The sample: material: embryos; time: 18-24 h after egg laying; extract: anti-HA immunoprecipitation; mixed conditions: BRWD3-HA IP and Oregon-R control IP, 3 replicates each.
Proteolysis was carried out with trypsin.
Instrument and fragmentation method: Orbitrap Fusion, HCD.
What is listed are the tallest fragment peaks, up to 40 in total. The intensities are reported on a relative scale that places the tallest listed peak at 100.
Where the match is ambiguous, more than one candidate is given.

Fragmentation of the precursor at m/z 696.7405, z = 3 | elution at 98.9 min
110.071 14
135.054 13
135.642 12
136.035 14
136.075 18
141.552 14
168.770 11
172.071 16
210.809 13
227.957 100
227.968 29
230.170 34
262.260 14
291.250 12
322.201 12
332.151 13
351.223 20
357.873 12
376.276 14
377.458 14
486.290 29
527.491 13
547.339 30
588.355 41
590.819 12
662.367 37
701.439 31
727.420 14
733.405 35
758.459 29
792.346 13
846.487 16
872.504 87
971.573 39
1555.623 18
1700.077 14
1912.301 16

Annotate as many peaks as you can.
y1 376.276, y3 547.339, y4 662.367, y5 733.405, y6 846.487, b4 588.355, b5 701.439, b6 758.459, b7 872.504, b8 971.573, int(GN) 172.071, intact tag 230.170

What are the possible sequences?
1. [TMT6plex]-SLSALGNVISALADGNK[TMT6plex]: 99%